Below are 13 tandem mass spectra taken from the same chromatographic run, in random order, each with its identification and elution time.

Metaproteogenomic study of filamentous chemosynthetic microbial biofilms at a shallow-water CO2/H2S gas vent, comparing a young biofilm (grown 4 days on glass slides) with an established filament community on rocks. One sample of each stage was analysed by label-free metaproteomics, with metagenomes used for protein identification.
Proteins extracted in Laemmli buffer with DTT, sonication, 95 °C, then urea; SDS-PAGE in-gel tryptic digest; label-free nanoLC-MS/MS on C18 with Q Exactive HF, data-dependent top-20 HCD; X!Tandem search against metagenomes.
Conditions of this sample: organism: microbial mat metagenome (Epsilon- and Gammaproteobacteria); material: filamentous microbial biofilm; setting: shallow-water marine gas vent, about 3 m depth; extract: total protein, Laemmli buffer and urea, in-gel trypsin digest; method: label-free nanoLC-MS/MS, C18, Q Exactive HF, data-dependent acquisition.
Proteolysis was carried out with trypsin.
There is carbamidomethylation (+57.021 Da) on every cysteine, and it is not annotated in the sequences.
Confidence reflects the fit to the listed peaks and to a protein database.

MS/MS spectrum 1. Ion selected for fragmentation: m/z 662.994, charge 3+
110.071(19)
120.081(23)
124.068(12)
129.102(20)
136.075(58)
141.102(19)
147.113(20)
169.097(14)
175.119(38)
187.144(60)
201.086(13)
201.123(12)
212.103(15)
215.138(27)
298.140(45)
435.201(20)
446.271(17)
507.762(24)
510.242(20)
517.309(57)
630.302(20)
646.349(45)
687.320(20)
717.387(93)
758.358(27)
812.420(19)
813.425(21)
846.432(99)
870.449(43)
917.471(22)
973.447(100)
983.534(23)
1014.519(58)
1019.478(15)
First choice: NRDLMGATNPAEAEAGTIR [0.99]
Ions assigned:
141.102: int(PA-28)
169.097: int(PA)
175.119: y1
187.144: int(TI-28)
201.086: int(AE)
212.103: int(NP)
215.138: int(TI)
298.140: int(PAE)
446.271: y4
507.762: y10^2
517.309: y5
630.302: b5
646.349: y6
687.320: b6
717.387: y7
758.358: b7
846.432: y8
917.471: y9
973.447: b9
1014.519: y10
Recorded at 76.6 min

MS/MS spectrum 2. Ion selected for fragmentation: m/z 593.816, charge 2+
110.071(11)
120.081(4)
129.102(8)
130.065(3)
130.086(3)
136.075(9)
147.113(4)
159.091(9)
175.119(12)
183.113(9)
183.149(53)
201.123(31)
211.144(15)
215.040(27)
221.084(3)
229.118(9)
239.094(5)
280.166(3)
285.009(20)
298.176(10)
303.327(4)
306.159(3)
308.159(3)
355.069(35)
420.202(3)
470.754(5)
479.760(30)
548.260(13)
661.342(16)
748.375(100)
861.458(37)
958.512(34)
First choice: EVPLSLQNMR [0.99]
Ions assigned:
175.119: y1
183.149: int(PL-28)
201.123: a2
211.144: int(PL)
229.118: b2
298.176: a3
306.159: y2
308.159: b3-18
420.202: y3
470.754: y8-18^2
479.760: y8^2
548.260: y4
661.342: y5
748.375: y6
861.458: y7
958.512: y8
Recorded at 96.2 min

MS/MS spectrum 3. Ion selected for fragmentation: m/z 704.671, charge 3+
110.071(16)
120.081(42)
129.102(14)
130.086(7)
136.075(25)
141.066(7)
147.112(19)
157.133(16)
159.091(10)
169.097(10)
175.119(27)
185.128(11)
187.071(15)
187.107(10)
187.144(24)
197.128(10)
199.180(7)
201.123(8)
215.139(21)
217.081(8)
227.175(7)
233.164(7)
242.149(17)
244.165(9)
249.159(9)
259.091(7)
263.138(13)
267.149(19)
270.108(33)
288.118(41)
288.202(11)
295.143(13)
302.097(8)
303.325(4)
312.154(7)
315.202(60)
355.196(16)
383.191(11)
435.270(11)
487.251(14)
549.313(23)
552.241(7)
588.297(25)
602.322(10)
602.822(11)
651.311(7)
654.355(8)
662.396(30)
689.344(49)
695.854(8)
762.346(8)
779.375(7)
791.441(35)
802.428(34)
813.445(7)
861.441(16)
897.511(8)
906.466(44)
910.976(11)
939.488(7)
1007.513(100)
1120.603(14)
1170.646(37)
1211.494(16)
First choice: ALGLYM(ox)NMADDVLTTGDPAK [0.95]
Ions assigned:
129.102: y1-18
130.086: y1-17
136.075: Y immonium
147.112: y1
157.133: a2
185.128: b2
201.123: y2-17
242.149: b3
270.108: int(GDP)
302.097: int(ADD)
315.202: y3
487.251: y5
588.297: y6
689.344: y7
762.346: b7-17
779.375: b7
802.428: y8
1211.494: b11
Recorded at 131.5 min

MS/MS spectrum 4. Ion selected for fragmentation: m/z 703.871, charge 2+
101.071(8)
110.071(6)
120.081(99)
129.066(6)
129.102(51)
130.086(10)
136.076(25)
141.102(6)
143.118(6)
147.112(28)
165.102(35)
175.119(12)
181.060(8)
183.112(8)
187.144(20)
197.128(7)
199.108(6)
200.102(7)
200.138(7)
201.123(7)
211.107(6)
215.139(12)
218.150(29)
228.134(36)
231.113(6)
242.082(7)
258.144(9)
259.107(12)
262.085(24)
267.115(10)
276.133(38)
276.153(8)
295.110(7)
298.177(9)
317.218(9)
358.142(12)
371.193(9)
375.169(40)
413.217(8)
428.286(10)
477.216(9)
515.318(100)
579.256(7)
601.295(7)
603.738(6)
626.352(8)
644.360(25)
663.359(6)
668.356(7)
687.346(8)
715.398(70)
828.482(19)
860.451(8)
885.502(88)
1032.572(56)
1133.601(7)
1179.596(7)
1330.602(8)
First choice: LNM(ox)FGLAEPTVAK [0.99]
Ions assigned:
120.081: F immonium
129.102: y1-18
130.086: y1-17
147.112: y1
199.108: int(PT)
200.138: a2
201.123: y2-17
211.107: b2-17
218.150: y2
228.134: b2
262.085: int(NM(ox))
267.115: int(M(ox)F-28)
295.110: int(M(ox)F)
298.177: int(PTV)
317.218: y3
358.142: b3-17
371.193: int(GLAE)
375.169: b3
515.318: y5
579.256: b5
626.352: y6-18
644.360: y6
715.398: y7
828.482: y8
885.502: y9
1032.572: y10
1179.596: y11
Recorded at 100.0 min

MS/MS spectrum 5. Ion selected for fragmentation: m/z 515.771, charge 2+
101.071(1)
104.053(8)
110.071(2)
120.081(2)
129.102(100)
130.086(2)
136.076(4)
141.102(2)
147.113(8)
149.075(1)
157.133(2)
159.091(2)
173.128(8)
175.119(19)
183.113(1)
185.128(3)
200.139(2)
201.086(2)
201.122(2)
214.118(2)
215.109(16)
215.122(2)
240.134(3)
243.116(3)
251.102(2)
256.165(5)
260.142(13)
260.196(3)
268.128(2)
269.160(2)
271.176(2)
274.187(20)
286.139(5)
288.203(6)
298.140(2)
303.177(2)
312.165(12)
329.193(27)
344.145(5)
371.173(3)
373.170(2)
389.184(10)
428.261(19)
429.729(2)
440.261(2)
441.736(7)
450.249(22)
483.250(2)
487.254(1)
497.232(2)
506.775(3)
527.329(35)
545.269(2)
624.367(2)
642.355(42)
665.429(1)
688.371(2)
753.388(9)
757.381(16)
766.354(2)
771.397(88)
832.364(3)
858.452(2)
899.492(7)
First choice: MKEDVVPGR [0.99]
Ions assigned:
104.053: M immonium
175.119: y1
243.116: b2-17
260.142: b2
312.165: y3-17
329.193: y3
344.145: int(EDV)
371.173: b3-18
373.170: int(KED)
389.184: b3
428.261: y4
441.736: y8-17^2
450.249: y8^2
527.329: y5
642.355: y6
753.388: y7-18
771.397: y7
899.492: y8
Recorded at 39.8 min

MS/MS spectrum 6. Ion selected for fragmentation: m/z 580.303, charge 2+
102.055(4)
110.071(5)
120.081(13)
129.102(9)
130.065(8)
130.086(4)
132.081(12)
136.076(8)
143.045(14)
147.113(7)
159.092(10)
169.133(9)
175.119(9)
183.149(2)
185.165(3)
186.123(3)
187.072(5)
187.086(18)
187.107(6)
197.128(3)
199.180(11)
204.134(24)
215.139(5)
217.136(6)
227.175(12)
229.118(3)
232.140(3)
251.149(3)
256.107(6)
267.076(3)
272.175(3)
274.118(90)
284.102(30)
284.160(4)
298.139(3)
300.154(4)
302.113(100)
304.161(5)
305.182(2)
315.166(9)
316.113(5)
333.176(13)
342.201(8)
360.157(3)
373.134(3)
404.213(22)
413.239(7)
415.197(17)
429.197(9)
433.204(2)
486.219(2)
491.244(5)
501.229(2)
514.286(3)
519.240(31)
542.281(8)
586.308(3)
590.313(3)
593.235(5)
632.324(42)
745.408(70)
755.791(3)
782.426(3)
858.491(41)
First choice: DWILIDAEGK [0.99]
Ions assigned:
102.055: E immonium
129.102: y1-18
130.086: y1-17
147.113: y1
159.092: W immonium
186.123: y2-18
187.072: int(DA)
187.107: y2-17
199.180: int(IL-28)
204.134: y2
227.175: int(IL)
229.118: int(ID)
274.118: a2
284.102: b2-18
300.154: int(IDA)
302.113: b2
315.166: y3-18
316.113: int(DAE)
333.176: y3
342.201: int(LID)
373.134: int(DAEG)
404.213: y4
413.239: int(LIDA)
415.197: b3
429.197: int(IDAE)
501.229: y5-18
519.240: y5
632.324: y6
745.408: y7
858.491: y8
Recorded at 126.8 min

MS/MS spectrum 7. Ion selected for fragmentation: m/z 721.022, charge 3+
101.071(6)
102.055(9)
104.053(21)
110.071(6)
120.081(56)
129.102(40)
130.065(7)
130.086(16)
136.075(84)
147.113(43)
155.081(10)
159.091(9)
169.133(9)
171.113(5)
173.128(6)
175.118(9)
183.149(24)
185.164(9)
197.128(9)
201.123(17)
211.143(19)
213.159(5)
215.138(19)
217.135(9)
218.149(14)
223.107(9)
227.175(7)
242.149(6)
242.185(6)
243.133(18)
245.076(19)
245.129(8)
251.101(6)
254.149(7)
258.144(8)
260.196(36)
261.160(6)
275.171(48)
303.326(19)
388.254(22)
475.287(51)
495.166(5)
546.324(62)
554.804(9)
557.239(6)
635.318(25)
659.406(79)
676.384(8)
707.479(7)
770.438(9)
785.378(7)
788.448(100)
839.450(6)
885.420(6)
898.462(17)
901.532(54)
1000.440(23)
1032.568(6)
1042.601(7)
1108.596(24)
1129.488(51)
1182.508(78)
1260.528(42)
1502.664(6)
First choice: KMDFISYDEMLELASLGAK [0.99]
Ions assigned:
102.055: E immonium
104.053: M immonium
120.081: F immonium
129.102: y1-18
130.086: y1-17
136.075: Y immonium
147.113: y1
171.113: int(LG)
201.123: y2-17
215.138: int(LE-28)
217.135: int(ML-28)
218.149: y2
223.107: int(SY-28)
242.149: int(LGA)
243.133: int(LE)
245.076: int(DE)
245.129: int(ML)
251.101: int(SY)
258.144: y3-17
261.160: int(FI)
275.171: y3
388.254: y4
475.287: y5
546.324: y6
635.318: b5
659.406: y7
770.438: y8-18
788.448: y8
885.420: b7
901.532: y9
1000.440: b8
1032.568: y10
1129.488: b9
1260.528: b10
1502.664: b12
Recorded at 146.1 min

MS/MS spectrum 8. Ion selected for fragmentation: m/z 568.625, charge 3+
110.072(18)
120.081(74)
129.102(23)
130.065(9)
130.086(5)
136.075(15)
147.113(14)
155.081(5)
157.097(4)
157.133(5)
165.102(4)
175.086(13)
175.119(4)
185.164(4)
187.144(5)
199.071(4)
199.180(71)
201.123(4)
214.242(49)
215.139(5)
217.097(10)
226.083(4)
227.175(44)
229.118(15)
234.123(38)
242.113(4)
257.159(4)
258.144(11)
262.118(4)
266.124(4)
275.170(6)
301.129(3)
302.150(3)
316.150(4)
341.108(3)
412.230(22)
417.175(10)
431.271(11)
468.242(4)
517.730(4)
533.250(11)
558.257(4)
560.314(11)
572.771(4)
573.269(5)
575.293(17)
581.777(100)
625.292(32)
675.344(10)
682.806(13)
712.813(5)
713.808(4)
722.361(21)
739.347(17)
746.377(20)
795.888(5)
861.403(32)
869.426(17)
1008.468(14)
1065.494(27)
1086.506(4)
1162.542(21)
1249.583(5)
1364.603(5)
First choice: ILIDSPGFDADEQRK [0.85]; else ILIDSPGFDADERQK [0.15]
Ions assigned for the leading candidate:
120.081: F immonium
129.102: y1-18
130.086: y1-17
147.113: y1
155.081: int(PG)
199.180: a2
201.123: int(ID-28)
227.175: b2
229.118: int(ID)
242.113: int(SPG)
302.150: int(PGF)
316.150: int(IDS)
417.175: int(PGFD)
431.271: y3
533.250: y9^2
560.314: y4
572.771: y10-18^2
573.269: y10-17^2
581.777: y10^2
625.292: y11^2
675.344: y5
682.806: y12^2
739.347: y13^2
746.377: y6
795.888: y14^2
861.403: y7
1008.468: y8
1065.494: y9
1162.542: y10
1249.583: y11
1364.603: y12
Recorded at 84.9 min

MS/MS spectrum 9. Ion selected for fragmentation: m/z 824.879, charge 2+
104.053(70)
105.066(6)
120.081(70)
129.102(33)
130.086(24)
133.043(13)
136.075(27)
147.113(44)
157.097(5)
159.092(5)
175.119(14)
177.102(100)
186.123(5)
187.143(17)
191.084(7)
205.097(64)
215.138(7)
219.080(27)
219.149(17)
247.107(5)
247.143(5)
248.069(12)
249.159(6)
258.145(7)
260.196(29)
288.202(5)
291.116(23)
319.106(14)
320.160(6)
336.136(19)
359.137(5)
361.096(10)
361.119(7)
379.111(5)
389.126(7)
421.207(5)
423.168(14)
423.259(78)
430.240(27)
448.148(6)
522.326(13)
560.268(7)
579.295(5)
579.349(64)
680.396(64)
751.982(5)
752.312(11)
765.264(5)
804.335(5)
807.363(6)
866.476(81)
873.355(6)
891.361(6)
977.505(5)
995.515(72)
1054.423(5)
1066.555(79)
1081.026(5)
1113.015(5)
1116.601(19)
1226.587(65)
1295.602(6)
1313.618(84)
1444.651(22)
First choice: GFMSCAEWTGVYIK [0.99]
Ions assigned:
104.053: M immonium
120.081: F immonium
129.102: y1-18
130.086: y1-17
133.043: C(cam) immonium
136.075: Y immonium
147.113: y1
157.097: int(GV)
159.092: W immonium
177.102: a2
191.084: int(MS-28)
205.097: b2
219.080: int(MS)
248.069: int(SC)
258.145: int(TGV)
260.196: y2
319.106: int(SCA)
320.160: int(GVY)
336.136: b3
361.096: int(MSC-18)
361.119: int(CAE)
379.111: int(MSC)
421.207: int(TGVY)
423.168: b4
423.259: y3
448.148: int(SCAE)
522.326: y4
579.349: y5
680.396: y6
765.264: b7-18
866.476: y7
977.505: y8-18
995.515: y8
1066.555: y9
1226.587: y10
1295.602: y11-18
1313.618: y11
1444.651: y12
Recorded at 131.6 min

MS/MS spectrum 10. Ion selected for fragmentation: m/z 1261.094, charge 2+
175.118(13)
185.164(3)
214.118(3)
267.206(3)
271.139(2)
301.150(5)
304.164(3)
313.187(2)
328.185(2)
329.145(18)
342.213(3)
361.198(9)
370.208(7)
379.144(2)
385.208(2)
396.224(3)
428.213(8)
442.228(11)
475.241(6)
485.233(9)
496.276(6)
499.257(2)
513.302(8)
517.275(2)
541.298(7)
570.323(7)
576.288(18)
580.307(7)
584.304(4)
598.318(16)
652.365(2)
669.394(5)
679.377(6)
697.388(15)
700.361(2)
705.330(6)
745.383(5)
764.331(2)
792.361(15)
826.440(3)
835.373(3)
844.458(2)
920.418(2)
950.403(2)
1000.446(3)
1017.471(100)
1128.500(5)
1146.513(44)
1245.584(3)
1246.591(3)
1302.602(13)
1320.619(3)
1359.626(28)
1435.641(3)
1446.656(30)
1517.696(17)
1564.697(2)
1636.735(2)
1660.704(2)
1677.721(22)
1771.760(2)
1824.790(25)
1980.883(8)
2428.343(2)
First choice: VLDGGVGVFCASGGVEPQSETNWR [0.99]
Ions assigned:
175.118: y1
185.164: a2
214.118: int(GGV)
271.139: int(GGVG)
301.150: int(SGGV)
304.164: int(GVF)
313.187: int(GVGV)
328.185: b3
329.145: int(DGGV)
361.198: y2
379.144: int(FCA)
385.208: b4
442.228: b5
475.241: y3
513.302: a6
541.298: b6
570.323: a7
576.288: y4
580.307: b7-18
598.318: b7
669.394: a8
679.377: b8-18
697.388: b8
705.330: y5
792.361: y6
826.440: b9-18
844.458: b9
920.418: y7
1000.446: y8-17
1017.471: y8
1128.500: y9-18
1146.513: y9
1245.584: y10
1246.591: y10+i
1302.602: y11
1359.626: y12
1446.656: y13
1517.696: y14
1660.704: y15-17
1677.721: y15
1824.790: y16
1980.883: y18
Recorded at 125.6 min

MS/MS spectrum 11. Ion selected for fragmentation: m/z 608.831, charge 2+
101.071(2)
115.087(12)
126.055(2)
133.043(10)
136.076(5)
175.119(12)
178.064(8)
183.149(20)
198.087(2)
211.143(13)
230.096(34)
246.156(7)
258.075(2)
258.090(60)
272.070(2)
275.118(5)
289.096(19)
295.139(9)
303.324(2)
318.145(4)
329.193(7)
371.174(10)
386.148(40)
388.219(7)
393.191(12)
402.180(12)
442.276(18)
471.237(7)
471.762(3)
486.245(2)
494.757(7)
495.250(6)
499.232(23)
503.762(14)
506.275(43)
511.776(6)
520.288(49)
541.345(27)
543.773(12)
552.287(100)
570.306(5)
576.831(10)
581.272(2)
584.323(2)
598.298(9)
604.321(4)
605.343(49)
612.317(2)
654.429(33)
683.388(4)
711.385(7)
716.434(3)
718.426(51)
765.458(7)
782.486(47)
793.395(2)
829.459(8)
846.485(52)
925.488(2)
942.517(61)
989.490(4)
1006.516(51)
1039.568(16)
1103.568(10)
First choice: IPCQLVLM(ox)AR [0.99]
Ions assigned:
101.071: Q immonium
133.043: C(cam) immonium
175.119: y1
183.149: a2
211.143: b2
230.096: int(PC-28)
246.156: y2
258.090: int(PC)
289.096: int(CQ)
329.193: y3-64
371.174: b3
386.148: int(PCQ)
393.191: y3
402.180: int(CQL)
442.276: y4-64
471.237: a4
471.762: y8-64^2
495.250: y8-17^2
499.232: b4
503.762: y8^2
506.275: y4
520.288: y9-64^2
541.345: y5-64
543.773: y9-17^2
552.287: y9^2
576.831: prec-64^2
584.323: a5
598.298: int(PCQLV)
605.343: y5
612.317: b5
654.429: y6-64
683.388: a6
711.385: b6
718.426: y6
782.486: y7-64
829.459: y7-17
846.485: y7
942.517: y8-64
989.490: y8-17
1006.516: y8
1039.568: y9-64
1103.568: y9
Recorded at 93.2 min

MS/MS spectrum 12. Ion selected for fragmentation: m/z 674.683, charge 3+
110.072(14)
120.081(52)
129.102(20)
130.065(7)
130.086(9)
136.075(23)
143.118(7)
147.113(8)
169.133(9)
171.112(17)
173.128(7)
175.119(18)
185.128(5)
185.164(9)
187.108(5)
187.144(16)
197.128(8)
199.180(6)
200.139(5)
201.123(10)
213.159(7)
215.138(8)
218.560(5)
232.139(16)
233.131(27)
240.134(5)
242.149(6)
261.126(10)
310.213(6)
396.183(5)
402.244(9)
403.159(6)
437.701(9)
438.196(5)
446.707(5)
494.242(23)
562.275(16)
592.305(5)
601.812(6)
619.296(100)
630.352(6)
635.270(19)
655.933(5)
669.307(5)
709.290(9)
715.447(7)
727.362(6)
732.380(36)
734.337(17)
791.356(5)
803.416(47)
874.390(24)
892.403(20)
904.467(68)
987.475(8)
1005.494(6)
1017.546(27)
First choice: M(ox)LSSAEVGTLITALGCGIGR [0.99]
Ions assigned:
143.118: int(LG-28)
171.112: int(LG)
173.128: int(LS-28)
175.119: y1
185.128: int(AL)
187.144: int(TL-28)
197.128: b2-64
201.123: int(LS)
215.138: int(TL)
232.139: y2
233.131: a2
242.149: int(ALG)
261.126: b2
402.244: y4
562.275: y5
619.296: y6
635.270: b6
727.362: b8-64
732.380: y7
734.337: b7
791.356: b8
803.416: y8
874.390: b9-18
892.403: b9
904.467: y9
987.475: b10-18
1005.494: b10
1017.546: y10
Recorded at 148.0 min

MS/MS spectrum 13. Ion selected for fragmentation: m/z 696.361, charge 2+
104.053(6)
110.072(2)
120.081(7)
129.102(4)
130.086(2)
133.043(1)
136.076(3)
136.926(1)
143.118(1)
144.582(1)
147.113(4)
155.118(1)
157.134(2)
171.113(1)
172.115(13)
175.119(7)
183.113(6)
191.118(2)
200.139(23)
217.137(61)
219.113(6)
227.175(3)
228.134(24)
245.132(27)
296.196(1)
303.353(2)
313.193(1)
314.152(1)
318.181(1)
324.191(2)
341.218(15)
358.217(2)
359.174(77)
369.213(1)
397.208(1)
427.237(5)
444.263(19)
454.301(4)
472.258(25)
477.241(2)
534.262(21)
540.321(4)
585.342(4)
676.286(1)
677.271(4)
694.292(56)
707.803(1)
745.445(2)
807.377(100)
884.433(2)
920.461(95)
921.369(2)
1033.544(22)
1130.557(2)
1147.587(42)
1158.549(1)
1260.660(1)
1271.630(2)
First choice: MINIILCGGSGTR [0.99]
Ions assigned:
104.053: M immonium
133.043: C(cam) immonium
175.119: y1
200.139: int(IN-28)
217.137: a2
227.175: int(II)
228.134: int(IN)
245.132: b2
341.218: int(INI)
359.174: b3
444.263: a4
454.301: int(INII)
472.258: b4
477.241: y5
534.262: y6
585.342: b5
676.286: y7-18
677.271: y7-17
694.292: y7
807.377: y8
920.461: y9
1033.544: y10
1130.557: y11-17
1147.587: y11
1260.660: y12
Recorded at 115.8 min